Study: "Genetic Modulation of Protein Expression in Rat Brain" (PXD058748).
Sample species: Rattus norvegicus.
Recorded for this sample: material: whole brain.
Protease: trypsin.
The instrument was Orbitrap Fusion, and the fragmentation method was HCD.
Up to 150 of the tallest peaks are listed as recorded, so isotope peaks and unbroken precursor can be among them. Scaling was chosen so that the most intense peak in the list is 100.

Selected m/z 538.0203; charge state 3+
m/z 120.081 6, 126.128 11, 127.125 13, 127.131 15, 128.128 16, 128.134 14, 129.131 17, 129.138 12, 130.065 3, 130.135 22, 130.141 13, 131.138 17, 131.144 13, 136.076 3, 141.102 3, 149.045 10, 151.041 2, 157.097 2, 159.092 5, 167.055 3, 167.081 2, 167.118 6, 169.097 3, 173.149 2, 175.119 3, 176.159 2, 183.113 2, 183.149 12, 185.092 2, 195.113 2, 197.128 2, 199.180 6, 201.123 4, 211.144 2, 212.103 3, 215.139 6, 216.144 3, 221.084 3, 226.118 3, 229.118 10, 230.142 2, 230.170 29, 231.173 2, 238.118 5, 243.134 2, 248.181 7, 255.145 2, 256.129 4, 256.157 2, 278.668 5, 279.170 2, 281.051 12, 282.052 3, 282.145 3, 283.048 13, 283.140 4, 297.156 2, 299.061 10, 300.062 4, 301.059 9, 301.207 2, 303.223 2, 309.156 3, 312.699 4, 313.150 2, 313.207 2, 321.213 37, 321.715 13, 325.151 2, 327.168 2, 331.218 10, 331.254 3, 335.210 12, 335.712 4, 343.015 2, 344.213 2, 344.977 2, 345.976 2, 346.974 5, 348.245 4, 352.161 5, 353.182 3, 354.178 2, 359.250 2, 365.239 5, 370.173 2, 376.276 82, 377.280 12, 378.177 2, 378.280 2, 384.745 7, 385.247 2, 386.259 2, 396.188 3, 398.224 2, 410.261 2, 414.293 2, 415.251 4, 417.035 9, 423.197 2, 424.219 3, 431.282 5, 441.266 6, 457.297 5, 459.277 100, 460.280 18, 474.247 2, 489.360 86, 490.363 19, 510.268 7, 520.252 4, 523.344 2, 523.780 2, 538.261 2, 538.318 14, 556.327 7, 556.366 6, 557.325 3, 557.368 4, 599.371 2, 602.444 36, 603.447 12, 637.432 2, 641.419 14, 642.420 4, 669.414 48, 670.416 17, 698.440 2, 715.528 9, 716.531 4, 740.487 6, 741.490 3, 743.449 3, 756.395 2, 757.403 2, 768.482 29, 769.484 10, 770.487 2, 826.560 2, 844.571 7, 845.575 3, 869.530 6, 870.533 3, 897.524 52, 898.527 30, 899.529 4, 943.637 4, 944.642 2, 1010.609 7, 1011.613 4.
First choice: [+229.1629]-TQPIVEILLK[+229.1629] [secure]
PTMs: a TMT 6/10/11-plex tag on the N-terminus and a TMT 6/10/11-plex tag on K10 | Molecular formula: C70[13C]8H136N14[15N]2O19 | Monoisotopic mass: 1611.0377 Da | Matched intensity: 70% | Bonds covered: 9 of 9 | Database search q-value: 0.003 | Precursor neutral mass: 1611.039 Da
Identified fragments:
b2: 459.277
y2: 489.360
y1: 376.276
b6: 897.524
b4: 669.414
y3: 602.444
b6 isotope: 898.527
cleaved tag: 230.170
b5: 768.482
reporter ion: 130.135
y2 isotope: 490.363
b2 isotope: 460.280
reporter ion: 129.131
reporter ion: 131.138
b4 isotope: 670.416
reporter ion: 128.128
reporter ion: 127.131
y9++: 641.419
reporter ion: 128.134
reporter ion: 130.141
reporter ion: 127.125
reporter ion: 131.144
int. PI-CO: 183.149
y3 isotope: 603.447
y1 isotope: 377.280
reporter ion: 129.138
reporter ion: 126.128
b5 isotope: 769.484
b1: 331.218
int. VE: 229.118
y4: 715.528
b7: 1010.609
b3: 556.327
y5: 844.571
a6: 869.530
int. EI-CO: 215.139
b2-H2O: 441.266
a5: 740.487
a2: 431.282
y4 isotope: 716.531
b6 2nd isotope: 899.529
int. VE-CO: 201.123
b7 isotope: 1011.613
y6: 943.637
int. QP: 226.118
b3 isotope: 557.325
y5 isotope: 845.575
a5 isotope: 741.490
a6 isotope: 870.533
y5-H2O: 826.560
y6 isotope: 944.642
int. PI: 211.144
cleaved tag isotope: 231.173
int. EI: 243.134
y1 2nd isotope: 378.280
a1: 303.223
y1-NH3: 359.250
b5 2nd isotope: 770.487